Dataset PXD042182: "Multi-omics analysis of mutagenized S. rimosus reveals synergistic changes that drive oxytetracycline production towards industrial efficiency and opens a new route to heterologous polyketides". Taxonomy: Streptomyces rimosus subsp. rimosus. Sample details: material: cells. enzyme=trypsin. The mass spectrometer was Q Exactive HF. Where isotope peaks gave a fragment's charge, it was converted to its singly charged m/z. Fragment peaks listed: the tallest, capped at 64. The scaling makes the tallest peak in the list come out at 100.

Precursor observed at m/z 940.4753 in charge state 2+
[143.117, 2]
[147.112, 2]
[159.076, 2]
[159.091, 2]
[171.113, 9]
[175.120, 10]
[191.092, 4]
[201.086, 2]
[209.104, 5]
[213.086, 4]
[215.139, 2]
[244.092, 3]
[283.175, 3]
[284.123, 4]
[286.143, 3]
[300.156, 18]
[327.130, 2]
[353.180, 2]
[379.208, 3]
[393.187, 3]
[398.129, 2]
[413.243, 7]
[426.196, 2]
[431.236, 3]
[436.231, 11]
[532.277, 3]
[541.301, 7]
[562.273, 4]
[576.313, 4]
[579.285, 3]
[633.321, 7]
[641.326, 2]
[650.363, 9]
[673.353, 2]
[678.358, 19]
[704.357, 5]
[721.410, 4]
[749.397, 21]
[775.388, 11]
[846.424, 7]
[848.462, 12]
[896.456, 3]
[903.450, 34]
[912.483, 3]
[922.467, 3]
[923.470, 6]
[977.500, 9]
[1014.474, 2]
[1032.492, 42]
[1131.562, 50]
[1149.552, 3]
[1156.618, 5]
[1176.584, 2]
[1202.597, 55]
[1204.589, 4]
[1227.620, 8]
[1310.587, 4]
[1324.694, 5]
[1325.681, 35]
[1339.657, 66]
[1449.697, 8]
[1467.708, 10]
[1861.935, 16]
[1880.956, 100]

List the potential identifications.
  VAELQHAVEGAAAAMQQR - firm

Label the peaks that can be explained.
1339.657  y13
1202.597  y12
1131.562  y11
1032.492  y10
903.450  y9
749.397  b7
678.358  b6
300.156  b3
848.462  b8
436.231  internal-QHAV
775.388  y7
1467.708  y14
175.120  y1
171.113  b2
977.500  b9
650.363  a6
1449.697  b15
541.301  b5
633.321  y5
846.424  y8
413.243  b4
704.357  y6
209.104  internal-HA
562.273  y4
431.236  y3
379.208  internal-LQH
1014.474  y10-H2O
1176.584  b12
201.086  internal-AE
143.117  a2

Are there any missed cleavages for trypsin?
There are none.

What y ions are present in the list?
y1, y3, y4, y5, y6, y7, y8, y9, y10, y11, y12, y13 and y14.